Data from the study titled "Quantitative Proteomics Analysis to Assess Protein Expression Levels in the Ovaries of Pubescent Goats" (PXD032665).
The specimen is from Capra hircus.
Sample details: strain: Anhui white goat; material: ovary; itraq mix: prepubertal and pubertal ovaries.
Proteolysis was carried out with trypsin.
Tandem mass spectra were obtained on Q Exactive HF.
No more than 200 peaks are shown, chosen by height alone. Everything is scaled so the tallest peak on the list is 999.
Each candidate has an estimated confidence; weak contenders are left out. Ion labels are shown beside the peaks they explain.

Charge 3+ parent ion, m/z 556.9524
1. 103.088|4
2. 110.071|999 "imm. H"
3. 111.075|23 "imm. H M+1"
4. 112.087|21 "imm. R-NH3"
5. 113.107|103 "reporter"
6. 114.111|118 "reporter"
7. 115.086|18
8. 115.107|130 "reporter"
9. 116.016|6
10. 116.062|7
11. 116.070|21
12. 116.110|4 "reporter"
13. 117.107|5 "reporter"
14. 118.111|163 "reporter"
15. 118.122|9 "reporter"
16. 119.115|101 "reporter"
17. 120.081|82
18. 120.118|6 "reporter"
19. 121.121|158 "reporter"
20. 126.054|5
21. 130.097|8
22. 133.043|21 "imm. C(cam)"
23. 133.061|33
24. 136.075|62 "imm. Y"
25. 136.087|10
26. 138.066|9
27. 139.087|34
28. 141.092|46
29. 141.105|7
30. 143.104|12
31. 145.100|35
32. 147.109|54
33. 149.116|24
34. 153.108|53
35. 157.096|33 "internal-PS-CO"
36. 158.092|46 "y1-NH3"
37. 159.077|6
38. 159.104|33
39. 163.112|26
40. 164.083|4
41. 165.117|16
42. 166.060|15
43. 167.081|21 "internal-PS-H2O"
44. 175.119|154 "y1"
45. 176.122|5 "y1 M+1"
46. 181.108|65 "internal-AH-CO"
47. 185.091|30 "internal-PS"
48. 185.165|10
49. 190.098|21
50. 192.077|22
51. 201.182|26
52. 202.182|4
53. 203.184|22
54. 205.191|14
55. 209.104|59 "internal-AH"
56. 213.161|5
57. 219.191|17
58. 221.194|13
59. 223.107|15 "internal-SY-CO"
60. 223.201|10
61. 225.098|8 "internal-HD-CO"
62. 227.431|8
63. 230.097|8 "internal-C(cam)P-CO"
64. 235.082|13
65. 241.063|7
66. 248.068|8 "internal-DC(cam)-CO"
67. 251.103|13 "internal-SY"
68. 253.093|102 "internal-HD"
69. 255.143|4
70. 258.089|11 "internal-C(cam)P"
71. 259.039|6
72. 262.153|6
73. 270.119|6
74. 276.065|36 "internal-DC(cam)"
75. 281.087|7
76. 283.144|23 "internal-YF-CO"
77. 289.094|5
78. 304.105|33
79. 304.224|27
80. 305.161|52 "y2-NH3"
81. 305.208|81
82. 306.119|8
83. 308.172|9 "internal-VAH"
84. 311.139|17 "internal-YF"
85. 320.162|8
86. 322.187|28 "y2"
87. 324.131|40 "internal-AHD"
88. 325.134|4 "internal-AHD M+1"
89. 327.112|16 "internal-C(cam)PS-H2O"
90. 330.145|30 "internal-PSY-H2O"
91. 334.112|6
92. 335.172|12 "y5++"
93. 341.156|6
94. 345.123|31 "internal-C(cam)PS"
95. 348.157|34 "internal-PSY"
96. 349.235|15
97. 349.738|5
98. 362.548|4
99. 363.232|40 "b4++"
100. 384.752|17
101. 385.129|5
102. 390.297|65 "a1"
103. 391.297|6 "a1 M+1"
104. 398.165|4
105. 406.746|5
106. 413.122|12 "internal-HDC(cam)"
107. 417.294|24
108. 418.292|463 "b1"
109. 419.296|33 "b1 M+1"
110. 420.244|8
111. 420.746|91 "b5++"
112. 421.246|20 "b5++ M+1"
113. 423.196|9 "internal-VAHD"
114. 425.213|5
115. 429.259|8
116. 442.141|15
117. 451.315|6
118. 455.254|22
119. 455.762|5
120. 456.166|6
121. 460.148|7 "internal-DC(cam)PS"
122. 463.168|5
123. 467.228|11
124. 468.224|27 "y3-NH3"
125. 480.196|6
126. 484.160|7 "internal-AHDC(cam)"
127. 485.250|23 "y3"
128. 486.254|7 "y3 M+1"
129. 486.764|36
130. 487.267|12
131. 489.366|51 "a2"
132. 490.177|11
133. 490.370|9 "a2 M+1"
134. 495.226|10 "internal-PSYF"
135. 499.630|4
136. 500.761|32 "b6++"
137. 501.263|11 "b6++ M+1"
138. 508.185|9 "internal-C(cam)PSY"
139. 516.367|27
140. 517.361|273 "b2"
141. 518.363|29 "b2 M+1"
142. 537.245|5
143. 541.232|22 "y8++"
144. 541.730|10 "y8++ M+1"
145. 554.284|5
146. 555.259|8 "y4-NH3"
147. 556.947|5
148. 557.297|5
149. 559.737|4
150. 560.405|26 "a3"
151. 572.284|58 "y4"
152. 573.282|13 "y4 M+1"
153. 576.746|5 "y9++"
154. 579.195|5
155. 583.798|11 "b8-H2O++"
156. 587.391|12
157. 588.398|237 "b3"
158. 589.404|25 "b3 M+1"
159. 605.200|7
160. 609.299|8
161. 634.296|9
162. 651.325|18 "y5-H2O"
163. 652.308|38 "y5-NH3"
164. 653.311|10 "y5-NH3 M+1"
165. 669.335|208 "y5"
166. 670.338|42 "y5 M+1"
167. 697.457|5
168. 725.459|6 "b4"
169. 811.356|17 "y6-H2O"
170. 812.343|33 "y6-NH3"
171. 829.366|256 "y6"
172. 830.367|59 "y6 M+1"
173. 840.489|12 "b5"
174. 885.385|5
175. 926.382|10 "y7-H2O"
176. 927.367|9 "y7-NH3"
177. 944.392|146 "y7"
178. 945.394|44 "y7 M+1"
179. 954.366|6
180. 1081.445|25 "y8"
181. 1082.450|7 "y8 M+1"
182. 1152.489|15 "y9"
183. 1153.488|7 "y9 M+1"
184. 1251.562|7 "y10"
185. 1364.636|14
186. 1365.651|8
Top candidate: (itraq8)-LVAHDC(cam)PSYFR
Confidence in the match: 0.99
Precursor mass error: -2.6 ppm | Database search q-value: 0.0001 | Measured neutral mass: 1667.835 Da | Order not fixed by the main ion series: none